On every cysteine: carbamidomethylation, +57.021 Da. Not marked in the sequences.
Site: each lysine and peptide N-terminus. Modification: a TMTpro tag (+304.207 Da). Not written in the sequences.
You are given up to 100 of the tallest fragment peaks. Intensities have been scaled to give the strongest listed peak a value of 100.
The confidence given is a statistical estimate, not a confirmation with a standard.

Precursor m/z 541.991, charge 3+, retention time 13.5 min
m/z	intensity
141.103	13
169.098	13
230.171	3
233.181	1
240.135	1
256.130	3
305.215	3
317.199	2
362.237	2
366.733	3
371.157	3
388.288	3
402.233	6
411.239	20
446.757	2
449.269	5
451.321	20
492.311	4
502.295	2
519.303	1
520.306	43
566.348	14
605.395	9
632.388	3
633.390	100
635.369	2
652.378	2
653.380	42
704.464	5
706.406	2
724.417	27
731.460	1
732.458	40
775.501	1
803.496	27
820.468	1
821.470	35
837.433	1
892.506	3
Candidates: {"GSALVAPASDK": "almost certain, 99%"}
Explained intensity: 95%
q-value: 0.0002
Organism: Mus musculus
Peak labels:
mz,ion
141.10,internal-AP-CO
169.10,internal-AP
240.14,internal-APA
256.13,internal-PAS
305.22,whole tag
362.24,b_1
371.16,internal-PASD
402.23,y_5-H2O++
411.24,y_5++
446.76,y_6++
449.27,b_2
451.32,y_1
492.31,a_3
502.30,b_3-H2O
520.31,b_3
566.35,y_2
605.40,a_4
633.39,b_4
635.37,y_3-H2O
653.38,y_3
704.46,a_5
706.41,y_4-H2O
724.42,y_4
732.46,b_5
775.50,a_6
803.50,b_6
821.47,y_5
892.51,y_6

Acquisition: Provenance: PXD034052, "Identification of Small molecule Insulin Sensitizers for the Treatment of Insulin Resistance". Sample: Mus musculus. Sample conditions: multiplex: pooled TMTpro-16plex channels of mixed experimental conditions. The peptides result from digestion with trypsin. Spectra were recorded on Orbitrap Eclipse using HCD fragmentation.